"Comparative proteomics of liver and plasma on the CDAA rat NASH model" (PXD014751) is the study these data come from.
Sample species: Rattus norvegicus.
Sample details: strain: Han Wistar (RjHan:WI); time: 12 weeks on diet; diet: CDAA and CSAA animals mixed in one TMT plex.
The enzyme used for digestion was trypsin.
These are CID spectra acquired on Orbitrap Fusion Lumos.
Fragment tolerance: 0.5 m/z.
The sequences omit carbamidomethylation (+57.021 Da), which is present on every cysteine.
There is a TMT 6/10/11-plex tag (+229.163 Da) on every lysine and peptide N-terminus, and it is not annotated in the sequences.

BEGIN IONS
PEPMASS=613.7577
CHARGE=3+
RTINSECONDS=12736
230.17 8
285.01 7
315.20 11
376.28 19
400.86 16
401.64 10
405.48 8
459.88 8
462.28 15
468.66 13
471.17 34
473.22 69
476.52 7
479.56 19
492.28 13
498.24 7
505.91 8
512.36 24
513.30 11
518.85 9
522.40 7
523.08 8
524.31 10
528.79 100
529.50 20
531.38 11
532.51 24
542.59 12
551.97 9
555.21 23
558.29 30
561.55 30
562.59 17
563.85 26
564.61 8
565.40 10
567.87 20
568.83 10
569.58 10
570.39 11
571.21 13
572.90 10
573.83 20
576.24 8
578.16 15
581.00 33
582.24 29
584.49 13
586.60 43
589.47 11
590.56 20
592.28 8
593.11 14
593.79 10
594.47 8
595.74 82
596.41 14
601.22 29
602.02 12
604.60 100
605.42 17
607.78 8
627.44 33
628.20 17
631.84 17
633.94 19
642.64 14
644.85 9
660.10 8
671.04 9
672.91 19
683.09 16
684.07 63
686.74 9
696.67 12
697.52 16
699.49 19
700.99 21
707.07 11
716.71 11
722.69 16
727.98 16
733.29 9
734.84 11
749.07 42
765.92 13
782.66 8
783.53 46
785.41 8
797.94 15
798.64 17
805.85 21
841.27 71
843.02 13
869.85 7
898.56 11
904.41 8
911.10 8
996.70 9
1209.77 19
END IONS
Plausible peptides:
  LVLIDKLLPK | secure
Molecular formula: C80[13C]12H162N15[15N]3O19 | Monoisotopic mass: 1838.2577 Da | Explained intensity: 23% | Neutral mass: 1838.251 Da | Residues the ladder does not order: V2-D5, K6-L7
Peak identities: y(1) (376.28) | y(2) (473.22) | y(5)^2 (528.79) | y(9)^2 (749.07) | b(5) (783.53) | b(7)^2 (627.44) | b(8)^2 (684.07) | a(1) (315.20) | y(6)^2 or y(3) (586.60) | y(4) or y(8)^2 (699.49)